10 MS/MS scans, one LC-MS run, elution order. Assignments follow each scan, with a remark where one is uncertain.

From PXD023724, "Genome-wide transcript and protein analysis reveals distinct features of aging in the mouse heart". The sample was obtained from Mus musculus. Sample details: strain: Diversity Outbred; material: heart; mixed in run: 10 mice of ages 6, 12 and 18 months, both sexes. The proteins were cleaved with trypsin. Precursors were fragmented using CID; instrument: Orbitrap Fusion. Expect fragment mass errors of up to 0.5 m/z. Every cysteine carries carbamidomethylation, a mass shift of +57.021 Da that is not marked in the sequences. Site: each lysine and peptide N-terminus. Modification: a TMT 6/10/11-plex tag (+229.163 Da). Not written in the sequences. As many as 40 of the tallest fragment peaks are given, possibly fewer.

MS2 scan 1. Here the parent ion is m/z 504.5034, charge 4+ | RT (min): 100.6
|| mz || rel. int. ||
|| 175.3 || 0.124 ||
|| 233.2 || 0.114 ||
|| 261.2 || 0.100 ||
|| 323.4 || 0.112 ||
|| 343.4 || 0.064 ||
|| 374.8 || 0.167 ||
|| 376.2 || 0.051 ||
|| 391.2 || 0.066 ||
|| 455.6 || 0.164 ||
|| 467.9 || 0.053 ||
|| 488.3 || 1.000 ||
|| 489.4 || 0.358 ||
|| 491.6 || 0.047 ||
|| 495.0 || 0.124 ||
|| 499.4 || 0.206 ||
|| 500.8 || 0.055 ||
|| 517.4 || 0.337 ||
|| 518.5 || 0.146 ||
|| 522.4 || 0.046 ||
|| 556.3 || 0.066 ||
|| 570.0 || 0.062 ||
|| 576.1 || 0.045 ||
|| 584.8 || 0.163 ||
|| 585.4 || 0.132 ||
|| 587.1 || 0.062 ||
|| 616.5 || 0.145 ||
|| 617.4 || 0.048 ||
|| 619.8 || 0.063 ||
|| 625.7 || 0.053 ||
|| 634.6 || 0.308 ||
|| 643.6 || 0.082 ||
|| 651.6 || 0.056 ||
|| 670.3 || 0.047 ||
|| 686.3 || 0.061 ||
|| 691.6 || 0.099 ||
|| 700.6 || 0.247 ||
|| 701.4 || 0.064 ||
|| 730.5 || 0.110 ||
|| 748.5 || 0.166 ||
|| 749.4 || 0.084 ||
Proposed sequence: LSSVNLESAVPYPTDR and a calcium ion in place of two protons (+37.947 Da), position not fixed by the fragments (confidence 90%)
Matched peaks: 175.3 is y1 | 343.4 is b1 | 374.8 is y6++ | 391.2 is y3 | 488.3 is y4 | 499.4 is b3-H2O | 517.4 is b3 | 518.5 is b3 iso1 | 584.8 is b9++ | 616.5 is b4 | 617.4 is b4 iso1 | 634.6 is b10++ | 643.6 is y11++ | 700.6 is y12++ | 730.5 is b5 | 748.5 is y6 | 749.4 is y6 iso1

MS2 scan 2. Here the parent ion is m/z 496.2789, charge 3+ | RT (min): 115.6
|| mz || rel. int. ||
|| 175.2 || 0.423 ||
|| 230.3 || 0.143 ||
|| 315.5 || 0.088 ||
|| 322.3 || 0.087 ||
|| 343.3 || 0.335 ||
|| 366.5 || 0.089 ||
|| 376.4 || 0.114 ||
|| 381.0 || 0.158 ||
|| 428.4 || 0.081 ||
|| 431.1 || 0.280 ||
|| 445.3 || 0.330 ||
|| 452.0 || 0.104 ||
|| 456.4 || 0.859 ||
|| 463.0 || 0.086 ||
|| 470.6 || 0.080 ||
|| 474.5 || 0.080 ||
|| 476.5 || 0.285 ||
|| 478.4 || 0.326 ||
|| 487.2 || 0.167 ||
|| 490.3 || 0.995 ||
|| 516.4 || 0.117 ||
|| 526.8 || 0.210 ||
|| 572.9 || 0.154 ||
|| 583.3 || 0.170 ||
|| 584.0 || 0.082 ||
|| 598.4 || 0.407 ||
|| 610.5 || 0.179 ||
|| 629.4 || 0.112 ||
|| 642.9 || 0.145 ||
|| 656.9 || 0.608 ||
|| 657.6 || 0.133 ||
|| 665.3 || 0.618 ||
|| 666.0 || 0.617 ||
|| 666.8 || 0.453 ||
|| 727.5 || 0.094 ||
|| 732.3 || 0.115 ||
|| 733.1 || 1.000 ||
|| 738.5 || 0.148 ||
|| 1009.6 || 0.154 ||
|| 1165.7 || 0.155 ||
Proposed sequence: LIPGQEYIFR with a sodium ion in place of a proton (+21.982 Da) (unlocalised) (confidence 90%)
Matched peaks: 175.2 is y1 | 322.3 is y2 | 343.3 is b1 | 428.4 is a2 | 445.3 is b6++ | 456.4 is b2 | 490.3 is precursor-H2O+++ | 516.4 is y8++ | 526.8 is b7++ | 572.9 is y9++ | 583.3 is b8++ | 598.4 is y4 | 610.5 is b4 | 656.9 is b9++ | 738.5 is b5 | 1165.7 is b8

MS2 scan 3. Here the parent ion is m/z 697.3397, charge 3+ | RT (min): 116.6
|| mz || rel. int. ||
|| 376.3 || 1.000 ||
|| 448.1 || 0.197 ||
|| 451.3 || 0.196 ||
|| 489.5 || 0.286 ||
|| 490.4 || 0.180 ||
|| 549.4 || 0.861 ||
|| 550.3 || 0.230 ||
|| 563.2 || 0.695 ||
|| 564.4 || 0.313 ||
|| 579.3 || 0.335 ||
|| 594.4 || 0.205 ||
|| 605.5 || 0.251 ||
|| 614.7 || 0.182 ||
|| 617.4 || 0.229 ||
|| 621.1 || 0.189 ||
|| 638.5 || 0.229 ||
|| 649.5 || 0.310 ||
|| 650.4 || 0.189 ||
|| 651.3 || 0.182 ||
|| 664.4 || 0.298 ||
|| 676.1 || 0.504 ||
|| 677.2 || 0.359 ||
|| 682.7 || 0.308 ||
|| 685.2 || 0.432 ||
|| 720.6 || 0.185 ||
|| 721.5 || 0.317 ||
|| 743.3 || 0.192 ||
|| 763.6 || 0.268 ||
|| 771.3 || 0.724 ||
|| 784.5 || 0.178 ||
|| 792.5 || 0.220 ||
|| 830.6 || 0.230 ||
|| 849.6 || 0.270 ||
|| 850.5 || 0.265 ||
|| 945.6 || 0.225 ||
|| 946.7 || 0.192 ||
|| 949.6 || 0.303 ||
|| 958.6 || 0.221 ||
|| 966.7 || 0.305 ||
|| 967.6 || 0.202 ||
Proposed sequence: MTDAQMADFGAAAQYLR picked at isotope +1 (confidence 90%)
Matched peaks: 451.3 is y3 | 549.4 is a3 | 579.3 is y4 | 621.1 is b9++ | 649.5 is b10++ | 676.1 is b11-H2O++ | 685.2 is b11++ | 720.6 is b12++ | 721.5 is y6 | 792.5 is y7 | 849.6 is y8

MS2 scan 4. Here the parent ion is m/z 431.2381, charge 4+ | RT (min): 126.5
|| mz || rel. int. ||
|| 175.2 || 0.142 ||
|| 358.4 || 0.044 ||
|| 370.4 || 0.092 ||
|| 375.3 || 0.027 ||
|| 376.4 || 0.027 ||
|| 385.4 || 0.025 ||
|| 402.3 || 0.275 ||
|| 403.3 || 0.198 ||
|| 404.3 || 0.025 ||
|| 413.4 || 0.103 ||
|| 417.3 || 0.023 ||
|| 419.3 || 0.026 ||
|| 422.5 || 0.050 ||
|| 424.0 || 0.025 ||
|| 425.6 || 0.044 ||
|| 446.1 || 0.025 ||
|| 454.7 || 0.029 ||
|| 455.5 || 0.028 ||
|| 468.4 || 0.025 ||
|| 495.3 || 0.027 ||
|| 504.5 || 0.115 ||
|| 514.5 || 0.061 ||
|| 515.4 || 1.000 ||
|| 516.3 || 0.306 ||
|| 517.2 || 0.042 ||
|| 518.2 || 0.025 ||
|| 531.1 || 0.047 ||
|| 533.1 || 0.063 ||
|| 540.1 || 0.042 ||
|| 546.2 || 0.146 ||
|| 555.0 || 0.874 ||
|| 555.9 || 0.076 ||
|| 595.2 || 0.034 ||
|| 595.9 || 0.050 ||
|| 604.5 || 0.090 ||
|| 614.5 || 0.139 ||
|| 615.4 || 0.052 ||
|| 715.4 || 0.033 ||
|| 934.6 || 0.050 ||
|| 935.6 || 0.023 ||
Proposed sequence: not identified

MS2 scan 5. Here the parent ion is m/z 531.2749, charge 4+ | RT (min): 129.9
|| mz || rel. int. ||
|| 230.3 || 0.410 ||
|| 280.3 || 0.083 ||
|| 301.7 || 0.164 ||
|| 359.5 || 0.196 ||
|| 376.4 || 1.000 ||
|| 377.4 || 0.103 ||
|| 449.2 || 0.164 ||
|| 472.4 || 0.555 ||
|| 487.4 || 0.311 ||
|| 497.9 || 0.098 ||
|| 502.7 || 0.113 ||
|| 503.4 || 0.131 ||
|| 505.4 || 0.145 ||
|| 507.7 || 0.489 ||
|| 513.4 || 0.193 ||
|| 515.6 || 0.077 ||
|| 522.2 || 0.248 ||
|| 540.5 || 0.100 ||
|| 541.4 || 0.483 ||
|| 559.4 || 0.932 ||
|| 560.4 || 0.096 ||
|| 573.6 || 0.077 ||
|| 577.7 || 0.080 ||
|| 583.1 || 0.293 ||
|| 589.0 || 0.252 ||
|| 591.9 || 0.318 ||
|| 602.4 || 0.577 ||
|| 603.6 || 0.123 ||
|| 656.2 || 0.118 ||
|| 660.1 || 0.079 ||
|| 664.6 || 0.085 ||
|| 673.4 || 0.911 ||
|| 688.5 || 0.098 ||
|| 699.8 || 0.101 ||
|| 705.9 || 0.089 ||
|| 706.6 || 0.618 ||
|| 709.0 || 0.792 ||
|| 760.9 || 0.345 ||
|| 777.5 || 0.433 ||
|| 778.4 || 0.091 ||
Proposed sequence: EISFAYEVLSNPEK + a calcium ion in place of two protons (+37.947 Da) (site open) (confidence 90%)
Matched peaks: 376.4 is y1 | 377.4 is y1 iso1 | 472.4 is b2 | 505.4 is y2 | 541.4 is b3-H2O | 559.4 is b3 | 560.4 is b3 iso1 | 591.9 is y8++ | 602.4 is y3 | 664.6 is y9-H2O++ | 673.4 is y9++ | 688.5 is b4-H2O | 706.6 is b4 | 709.0 is y10++ | 760.9 is b11++ | 777.5 is b5 | 778.4 is b5 iso1

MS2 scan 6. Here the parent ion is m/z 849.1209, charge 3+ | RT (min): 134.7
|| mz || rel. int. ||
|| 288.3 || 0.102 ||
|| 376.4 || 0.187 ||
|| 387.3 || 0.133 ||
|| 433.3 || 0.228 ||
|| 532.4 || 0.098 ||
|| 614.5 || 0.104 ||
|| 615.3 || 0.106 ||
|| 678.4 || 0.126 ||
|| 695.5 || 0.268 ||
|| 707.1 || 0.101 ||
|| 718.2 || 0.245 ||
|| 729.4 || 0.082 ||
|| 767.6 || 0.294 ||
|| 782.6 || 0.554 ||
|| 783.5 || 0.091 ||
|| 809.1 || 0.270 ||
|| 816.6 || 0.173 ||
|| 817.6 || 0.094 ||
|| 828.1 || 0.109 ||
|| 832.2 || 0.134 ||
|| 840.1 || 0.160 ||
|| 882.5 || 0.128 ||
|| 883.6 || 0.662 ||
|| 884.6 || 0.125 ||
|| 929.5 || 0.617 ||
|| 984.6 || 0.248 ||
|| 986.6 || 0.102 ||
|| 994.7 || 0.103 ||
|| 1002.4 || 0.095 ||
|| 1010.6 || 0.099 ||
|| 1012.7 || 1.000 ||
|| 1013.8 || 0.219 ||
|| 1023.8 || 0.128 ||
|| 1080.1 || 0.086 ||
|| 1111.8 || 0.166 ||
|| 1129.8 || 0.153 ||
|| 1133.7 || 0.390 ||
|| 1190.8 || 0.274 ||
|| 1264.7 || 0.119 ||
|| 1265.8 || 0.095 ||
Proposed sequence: IAAEN[Deamidated]SIGM[Oxidation]GPFVETPNALVIR (confidence 90%)
Matched peaks: 288.3 is y2 | 387.3 is y3 | 614.5 is b4 | 678.4 is y12++ | 707.1 is y13++ | 718.2 is b12++ | 729.4 is b5 | 767.6 is b13++ | 782.6 is y7 | 783.5 is y7 iso1 | 809.1 is y15++ | 816.6 is b6 | 817.6 is b6 iso1 | 832.2 is b14++ | 882.5 is b15++ | 883.6 is y8 | 884.6 is y8 iso1 | 929.5 is b7 | 986.6 is b8 | 994.7 is y9-H2O | 1012.7 is y9 | 1013.8 is y9 iso1 | 1023.8 is b18++ | 1080.1 is b19++ | 1111.8 is y10 | 1129.8 is b20++ | 1133.7 is b9 | 1190.8 is b10

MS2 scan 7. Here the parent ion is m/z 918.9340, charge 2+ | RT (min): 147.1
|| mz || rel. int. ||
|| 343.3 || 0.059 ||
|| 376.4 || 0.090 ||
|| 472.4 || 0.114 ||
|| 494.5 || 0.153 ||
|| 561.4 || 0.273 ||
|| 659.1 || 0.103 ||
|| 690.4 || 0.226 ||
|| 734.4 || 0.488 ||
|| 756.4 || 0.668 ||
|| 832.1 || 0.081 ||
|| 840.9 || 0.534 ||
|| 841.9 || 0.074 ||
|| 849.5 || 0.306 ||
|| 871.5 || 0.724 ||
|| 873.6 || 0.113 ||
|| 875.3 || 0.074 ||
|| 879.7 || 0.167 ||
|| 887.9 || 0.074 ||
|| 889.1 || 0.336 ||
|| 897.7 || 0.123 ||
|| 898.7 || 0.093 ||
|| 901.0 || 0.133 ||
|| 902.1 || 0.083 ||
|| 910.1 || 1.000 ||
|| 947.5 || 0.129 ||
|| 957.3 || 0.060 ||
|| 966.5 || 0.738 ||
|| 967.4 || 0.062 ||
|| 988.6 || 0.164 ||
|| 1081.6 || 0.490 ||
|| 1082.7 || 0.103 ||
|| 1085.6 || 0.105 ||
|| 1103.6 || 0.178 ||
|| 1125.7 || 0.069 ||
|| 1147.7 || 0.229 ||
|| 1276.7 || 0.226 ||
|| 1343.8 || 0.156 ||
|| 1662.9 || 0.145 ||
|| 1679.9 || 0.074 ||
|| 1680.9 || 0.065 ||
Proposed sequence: IEFDDFEECLLR with a sodium ion in place of a proton (+21.982 Da); the site is not settled (confidence 90%)
Matched peaks: 343.3 is b1 | 494.5 is b2 | 561.4 is y4 | 690.4 is y5 | 756.4 is b4 | 871.5 is b5 | 910.1 is precursor-H2O++ | 966.5 is y7 | 967.4 is y7 iso1 | 1081.6 is y8 | 1082.7 is y8 iso1 | 1147.7 is b7 | 1276.7 is b8 | 1343.8 is y10 | 1662.9 is b11

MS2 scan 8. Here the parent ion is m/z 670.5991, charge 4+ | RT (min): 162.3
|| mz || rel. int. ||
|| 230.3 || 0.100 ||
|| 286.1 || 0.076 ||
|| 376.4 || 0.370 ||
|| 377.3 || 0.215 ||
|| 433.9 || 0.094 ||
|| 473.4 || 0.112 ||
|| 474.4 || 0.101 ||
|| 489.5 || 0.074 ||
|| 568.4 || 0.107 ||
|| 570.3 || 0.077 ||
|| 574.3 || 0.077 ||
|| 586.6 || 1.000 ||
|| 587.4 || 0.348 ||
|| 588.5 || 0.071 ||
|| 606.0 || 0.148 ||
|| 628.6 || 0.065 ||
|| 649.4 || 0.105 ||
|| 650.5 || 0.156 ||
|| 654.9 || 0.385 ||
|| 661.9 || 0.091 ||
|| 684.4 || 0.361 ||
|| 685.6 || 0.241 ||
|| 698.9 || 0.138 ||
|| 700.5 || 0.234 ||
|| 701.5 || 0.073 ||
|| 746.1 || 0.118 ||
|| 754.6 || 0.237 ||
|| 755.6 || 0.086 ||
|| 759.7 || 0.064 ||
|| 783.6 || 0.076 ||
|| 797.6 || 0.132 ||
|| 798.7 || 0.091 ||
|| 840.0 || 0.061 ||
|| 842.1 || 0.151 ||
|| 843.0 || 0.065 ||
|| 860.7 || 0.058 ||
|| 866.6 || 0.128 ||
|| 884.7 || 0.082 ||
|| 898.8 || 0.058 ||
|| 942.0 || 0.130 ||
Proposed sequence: FPPLISINENDPDLM[Oxidation]NPIK + a calcium ion in place of two protons (+37.947 Da) (site open) (confidence 85%); else something else (confidence 15%)
Matched peaks: 376.4 is y1 | 489.5 is y2 | 568.4 is y3-H2O | 586.6 is y3 | 587.4 is y3 iso1 | 606.0 is y8++ | 684.4 is b4 | 700.5 is y4 | 701.5 is y4 iso1 | 797.6 is b5 | 842.1 is y12++ | 860.7 is b13++ | 866.6 is b6-H2O | 884.7 is b6 | 898.8 is y13++ | 942.0 is y14++

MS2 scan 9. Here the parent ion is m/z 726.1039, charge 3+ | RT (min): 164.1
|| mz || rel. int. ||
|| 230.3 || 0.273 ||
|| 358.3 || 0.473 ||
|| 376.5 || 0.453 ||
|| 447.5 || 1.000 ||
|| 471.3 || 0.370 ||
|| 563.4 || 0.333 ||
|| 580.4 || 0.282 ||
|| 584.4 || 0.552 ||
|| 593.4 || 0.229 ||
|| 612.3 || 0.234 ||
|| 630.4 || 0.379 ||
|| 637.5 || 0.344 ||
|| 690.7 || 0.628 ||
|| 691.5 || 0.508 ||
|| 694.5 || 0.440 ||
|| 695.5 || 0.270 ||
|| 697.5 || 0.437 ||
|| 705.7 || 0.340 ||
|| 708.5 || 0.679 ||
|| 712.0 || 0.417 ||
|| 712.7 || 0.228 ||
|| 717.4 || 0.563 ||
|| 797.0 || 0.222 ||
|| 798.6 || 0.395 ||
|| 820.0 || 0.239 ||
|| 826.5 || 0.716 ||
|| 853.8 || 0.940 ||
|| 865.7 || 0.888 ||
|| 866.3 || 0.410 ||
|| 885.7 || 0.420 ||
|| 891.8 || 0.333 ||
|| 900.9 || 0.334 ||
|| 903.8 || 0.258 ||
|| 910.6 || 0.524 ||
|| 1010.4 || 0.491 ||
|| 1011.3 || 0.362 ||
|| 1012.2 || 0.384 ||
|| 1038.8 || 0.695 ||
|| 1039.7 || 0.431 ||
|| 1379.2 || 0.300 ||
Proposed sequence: unknown

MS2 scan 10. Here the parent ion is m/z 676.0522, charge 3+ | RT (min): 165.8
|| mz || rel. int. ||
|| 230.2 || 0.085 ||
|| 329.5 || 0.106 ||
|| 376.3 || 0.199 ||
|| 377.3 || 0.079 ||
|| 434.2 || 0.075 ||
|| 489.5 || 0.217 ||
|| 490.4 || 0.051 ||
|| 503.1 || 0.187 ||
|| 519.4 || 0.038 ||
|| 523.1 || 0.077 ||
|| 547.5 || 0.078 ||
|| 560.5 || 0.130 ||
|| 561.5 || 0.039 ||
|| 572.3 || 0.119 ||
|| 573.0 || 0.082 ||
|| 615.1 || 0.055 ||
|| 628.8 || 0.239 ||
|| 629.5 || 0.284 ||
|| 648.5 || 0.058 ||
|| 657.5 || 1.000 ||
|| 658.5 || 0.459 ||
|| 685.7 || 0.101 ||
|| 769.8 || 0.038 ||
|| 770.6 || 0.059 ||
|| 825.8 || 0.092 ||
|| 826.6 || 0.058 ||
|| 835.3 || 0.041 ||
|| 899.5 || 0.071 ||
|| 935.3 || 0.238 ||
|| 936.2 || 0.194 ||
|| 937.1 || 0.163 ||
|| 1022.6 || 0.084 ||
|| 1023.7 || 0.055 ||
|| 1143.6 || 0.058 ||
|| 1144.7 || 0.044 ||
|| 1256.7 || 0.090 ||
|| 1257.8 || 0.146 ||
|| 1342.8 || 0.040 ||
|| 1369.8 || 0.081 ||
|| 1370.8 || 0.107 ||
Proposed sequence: unknown